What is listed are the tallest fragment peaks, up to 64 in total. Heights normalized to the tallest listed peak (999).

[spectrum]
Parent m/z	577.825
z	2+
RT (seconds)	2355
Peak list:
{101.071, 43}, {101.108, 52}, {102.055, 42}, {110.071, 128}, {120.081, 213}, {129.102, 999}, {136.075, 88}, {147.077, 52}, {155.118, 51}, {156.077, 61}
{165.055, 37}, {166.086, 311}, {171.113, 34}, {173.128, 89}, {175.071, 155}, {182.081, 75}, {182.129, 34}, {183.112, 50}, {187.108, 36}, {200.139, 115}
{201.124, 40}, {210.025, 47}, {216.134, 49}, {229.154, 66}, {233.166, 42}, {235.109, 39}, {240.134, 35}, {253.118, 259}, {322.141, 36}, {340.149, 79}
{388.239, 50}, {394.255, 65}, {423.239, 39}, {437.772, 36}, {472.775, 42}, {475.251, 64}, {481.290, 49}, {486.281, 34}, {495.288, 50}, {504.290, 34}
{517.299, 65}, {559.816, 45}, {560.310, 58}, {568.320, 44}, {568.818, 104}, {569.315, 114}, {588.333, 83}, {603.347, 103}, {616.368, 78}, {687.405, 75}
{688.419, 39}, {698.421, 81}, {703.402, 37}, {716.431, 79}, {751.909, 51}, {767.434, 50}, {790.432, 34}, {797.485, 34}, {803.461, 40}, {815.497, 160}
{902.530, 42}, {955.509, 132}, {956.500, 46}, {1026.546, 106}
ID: KASTSKIVSSF (prob. 0.99)
Modified residues: none | Formula: C51H87N13O17 | Bonds covered: 9 of 10 | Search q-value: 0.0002 | Protein: WD repeat-containing protein 37 (WDR37, Q9Y2I8) | Organism: Homo sapiens | Precursor neutral mass: 1153.635 Da
Fragment annotation: 101.108 = a1 | 120.081 = imm. F | 147.077 = internal-SS-CO | 166.086 = y1 | 175.071 = internal-SS | 182.129 = b2-H2O | 183.112 = b2-NH3 | 187.108 = internal-VS | 200.139 = b2 | 216.134 = internal-SK | 235.109 = y2-H2O | 253.118 = y2 | 322.141 = y3-H2O | 340.149 = y3 | 475.251 = b5 | 486.281 = b10-H2O 2+ | 495.288 = b10 2+ | 568.818 = parent-H2O 2+ | 569.315 = parent-NH3 2+ | 603.347 = b6 | 698.421 = b7-H2O | 716.431 = b7 | 767.434 = y7 | 797.485 = b8-H2O | 815.497 = b8 | 902.530 = b9 | 955.509 = y9 | 1026.546 = y10

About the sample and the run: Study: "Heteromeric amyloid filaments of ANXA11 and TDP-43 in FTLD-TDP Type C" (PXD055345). The sample originates from Homo sapiens. Recorded for this sample: material: prefrontal cortex, sarkosyl-insoluble filament extract; clinical group: FTLD-TDP type C; extract: sarkosyl-insoluble, chymotrypsin digest; fraction: 3. enzyme=chymotrypsin. Fragmentation by HCD; spectra measured on Q Exactive Plus.